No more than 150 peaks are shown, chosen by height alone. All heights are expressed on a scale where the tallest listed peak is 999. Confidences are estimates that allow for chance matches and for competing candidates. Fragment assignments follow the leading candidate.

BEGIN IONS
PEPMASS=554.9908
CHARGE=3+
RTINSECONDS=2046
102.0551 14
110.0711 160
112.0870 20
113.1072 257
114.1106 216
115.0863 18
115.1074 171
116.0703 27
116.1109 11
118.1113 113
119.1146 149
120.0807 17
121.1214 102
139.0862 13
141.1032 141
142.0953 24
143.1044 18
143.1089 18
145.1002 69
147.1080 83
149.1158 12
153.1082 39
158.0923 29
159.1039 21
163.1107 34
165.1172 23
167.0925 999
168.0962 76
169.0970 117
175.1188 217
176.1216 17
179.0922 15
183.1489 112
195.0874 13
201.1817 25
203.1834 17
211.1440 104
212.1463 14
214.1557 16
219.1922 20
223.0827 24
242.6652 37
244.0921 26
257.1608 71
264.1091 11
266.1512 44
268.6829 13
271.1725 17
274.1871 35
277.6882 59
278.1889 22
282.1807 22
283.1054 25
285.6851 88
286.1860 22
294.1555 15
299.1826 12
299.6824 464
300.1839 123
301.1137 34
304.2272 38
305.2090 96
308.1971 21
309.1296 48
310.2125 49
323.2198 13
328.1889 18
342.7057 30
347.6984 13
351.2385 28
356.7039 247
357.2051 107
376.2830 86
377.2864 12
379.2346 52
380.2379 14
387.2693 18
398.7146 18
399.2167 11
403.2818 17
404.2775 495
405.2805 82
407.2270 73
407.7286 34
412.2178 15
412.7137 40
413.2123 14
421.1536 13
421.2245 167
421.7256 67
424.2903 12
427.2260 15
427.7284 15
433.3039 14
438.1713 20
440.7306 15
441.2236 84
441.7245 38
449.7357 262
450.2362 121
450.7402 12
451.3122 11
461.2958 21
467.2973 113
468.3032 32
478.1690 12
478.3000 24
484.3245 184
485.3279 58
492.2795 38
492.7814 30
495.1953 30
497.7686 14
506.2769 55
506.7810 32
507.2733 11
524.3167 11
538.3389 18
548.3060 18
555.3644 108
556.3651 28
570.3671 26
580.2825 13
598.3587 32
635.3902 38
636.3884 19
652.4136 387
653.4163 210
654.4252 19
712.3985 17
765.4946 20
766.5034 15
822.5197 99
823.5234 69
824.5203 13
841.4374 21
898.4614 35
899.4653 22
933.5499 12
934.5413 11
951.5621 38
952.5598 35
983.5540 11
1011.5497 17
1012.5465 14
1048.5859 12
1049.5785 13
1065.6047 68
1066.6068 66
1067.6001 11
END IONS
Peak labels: 175.1188 [y1]; 274.1871 [y2]; 387.2693 [y3]; 484.3245 [y4]; 242.6652 [y4++]; 652.4136 [y6]; 765.4946 [y7]; 822.5197 [y8]; 951.5621 [y9]; 1065.6047 [y10]; 404.2775 [b1]; 598.3587 [b2]; 299.6824 [b2++]; 712.3985 [b3]; 356.7039 [b3++]; 841.4374 [b4]; 421.2245 [b4++]; 898.4614 [b5]; 449.7357 [b5++]; 1011.5497 [b6]; 506.2769 [b6++]; 158.0923 [y1-NH3]; 257.1608 [y2-NH3]; 467.2973 [y4-NH3]; 538.3389 [y5-NH3]; 635.3902 [y6-NH3]; 933.5499 [y9-H2O]; 934.5413 [y9-NH3]; 1048.5859 [y10-NH3]; 347.6984 [b3-H2O++]; 412.2178 [b4-H2O++]; 412.7137 [b4-NH3++]; 440.7306 [b5-H2O++]; 441.2236 [b5-NH3++]; 497.7686 [b6-NH3++]; 376.2830 [a1]; 570.3671 [a2]; 983.5540 [a6]; 141.1032 [PA-CO internal]; 169.0970 [PA internal]; 183.1489 [LP-CO internal]; 211.1440 [LP internal]; 244.0921 [NE internal]; 266.1512 [PAP internal]; 282.1807 [LPA internal]; 301.1137 [NEG internal]; 309.1296 [H[Carbamidomethyl]N internal]; 310.2125 [PIV internal]; 379.2346 [LPAP internal]; 438.1713 [H[Carbamidomethyl]NE internal]; 478.3000 [PAPIV internal]; 495.1953 [H[Carbamidomethyl]NEG internal]; 102.0551 [E immonium]; 110.0711 [H immonium]; 112.0870 [R-NH3 immonium]; 305.2090 [cleaved tag]; 113.1072 [reporter ion]; 114.1106 [reporter ion]; 115.1074 [reporter ion]; 116.1109 [reporter ion]; 118.1113 [reporter ion]; 119.1146 [reporter ion]; 121.1214 [reporter ion]; 176.1216 [y1 isotope]; 212.1463 [LP internal isotope]; 300.1839 [b2++ isotope]; 357.2051 [b3++ isotope]; 377.2864 [a1 isotope]; 380.2379 [LPAP internal isotope]; 405.2805 [b1 isotope]; 413.2123 [b4-NH3++ isotope]; 421.7256 [b4++ isotope]; 441.7245 [b5-NH3++ isotope]; 450.2362 [b5++ isotope]; 450.7402 [b5++ 2nd isotope]; 468.3032 [y4-NH3 isotope]; 485.3279 [y4 isotope]; 506.7810 [b6++ isotope]; 636.3884 [y6-NH3 isotope]; 653.4163 [y6 isotope]; 654.4252 [y6 2nd isotope]; 766.5034 [y7 isotope]; 823.5234 [y8 isotope]; 824.5203 [y8 2nd isotope]; 899.4653 [b5 isotope]; 952.5598 [y9 isotope]; 1012.5465 [b6 isotope]; 1066.6068 [y10 isotope]
What it could be: {"[iTRAQ8plex]-VH[Carbamidomethyl]NEGLPAPIVR": "75%"}
Precursor neutral mass: 1661.951 Da

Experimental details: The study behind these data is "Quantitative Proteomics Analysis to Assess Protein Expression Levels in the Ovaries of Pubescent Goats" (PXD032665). Source organism: Capra hircus. The sample: strain: Anhui white goat; material: ovary; itraq mix: prepubertal and pubertal ovaries. Digestion of the proteins employed trypsin. Data were collected on Q Exactive HF.